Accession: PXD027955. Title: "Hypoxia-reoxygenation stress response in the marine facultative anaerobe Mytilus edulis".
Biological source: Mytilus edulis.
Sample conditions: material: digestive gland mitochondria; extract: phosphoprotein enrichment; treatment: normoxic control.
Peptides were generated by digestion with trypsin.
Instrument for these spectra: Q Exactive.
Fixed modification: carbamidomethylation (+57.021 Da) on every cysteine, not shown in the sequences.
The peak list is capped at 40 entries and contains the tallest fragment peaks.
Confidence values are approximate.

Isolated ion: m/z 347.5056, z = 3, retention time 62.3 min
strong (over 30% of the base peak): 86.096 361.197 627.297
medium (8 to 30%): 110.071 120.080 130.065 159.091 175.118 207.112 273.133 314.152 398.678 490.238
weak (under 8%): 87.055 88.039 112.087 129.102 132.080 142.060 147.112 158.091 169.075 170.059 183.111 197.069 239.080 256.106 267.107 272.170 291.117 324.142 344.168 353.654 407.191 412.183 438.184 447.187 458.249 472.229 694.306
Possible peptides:
- INWHEWR, near certain
Modifications: none | Precursor error: -3.7 ppm | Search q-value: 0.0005 | Source protein: SLC25A23S (MEDL_18831, A0A8S3RCR9) | Residues: 138-144 | Organism: Mytilus edulis | Order not shown by the fragments: I1-N2
Peak identities:
175.12,y1
361.20,y2
490.24,y3
627.30,y4
314.15,y4++
407.19,y5++
158.09,y1-NH3
344.17,y2-NH3
472.23,y3-H2O
398.68,y5-NH3++
267.11,internal-HE
324.14,internal-WH
438.18,internal-NWH
86.10,imm. L/I
87.06,imm. N
110.07,imm. H
112.09,imm. R-NH3
159.09,imm. W